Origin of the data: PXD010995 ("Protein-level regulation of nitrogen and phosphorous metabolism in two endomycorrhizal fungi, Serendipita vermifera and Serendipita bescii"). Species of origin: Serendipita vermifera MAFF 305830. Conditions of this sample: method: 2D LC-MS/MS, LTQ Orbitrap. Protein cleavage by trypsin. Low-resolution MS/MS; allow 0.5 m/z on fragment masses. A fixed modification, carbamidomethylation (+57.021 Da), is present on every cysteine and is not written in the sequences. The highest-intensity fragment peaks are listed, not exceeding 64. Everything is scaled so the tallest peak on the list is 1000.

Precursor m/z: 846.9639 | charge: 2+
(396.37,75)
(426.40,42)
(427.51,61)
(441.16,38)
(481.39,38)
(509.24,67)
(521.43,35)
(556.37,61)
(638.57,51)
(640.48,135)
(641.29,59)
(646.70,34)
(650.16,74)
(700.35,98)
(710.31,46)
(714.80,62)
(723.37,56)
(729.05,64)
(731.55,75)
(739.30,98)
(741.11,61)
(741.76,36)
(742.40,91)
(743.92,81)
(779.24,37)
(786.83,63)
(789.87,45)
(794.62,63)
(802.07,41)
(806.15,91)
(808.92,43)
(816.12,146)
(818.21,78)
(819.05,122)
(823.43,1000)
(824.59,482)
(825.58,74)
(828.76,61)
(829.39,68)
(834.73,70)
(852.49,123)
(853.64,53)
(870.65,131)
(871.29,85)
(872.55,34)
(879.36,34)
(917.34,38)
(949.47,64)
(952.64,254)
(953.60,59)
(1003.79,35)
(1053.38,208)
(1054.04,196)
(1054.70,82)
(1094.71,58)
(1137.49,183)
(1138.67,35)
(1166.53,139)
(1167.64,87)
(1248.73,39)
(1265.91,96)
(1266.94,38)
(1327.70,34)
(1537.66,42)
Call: GAADIVLTEPGLSTIVH
Confidence in the match: high
Mods: none; Calculated mass: 1691.9094 Da; Cleavages seen: 6 of 16; Protein: Plasma membrane ATPase (M408DRAFT_77215, A0A0C2X2J8); Organism: Serendipita vermifera; Measured neutral mass: 1691.913 Da
Identified fragments:
509.24 → b6-H2O
556.37 → y5
640.48 → b7
641.29 → b7 isotope
723.37 → b8-H2O
823.43 → y8
824.59 → y8 isotope
852.49 → b9-H2O
853.64 → b9-H2O isotope
870.65 → b9
949.47 → b10-H2O
952.64 → y9
953.60 → y9 isotope
1053.38 → y10
1137.49 → b12
1138.67 → b12 isotope
1166.53 → y11
1167.64 → y11 isotope
1265.91 → y12
1266.94 → y12 isotope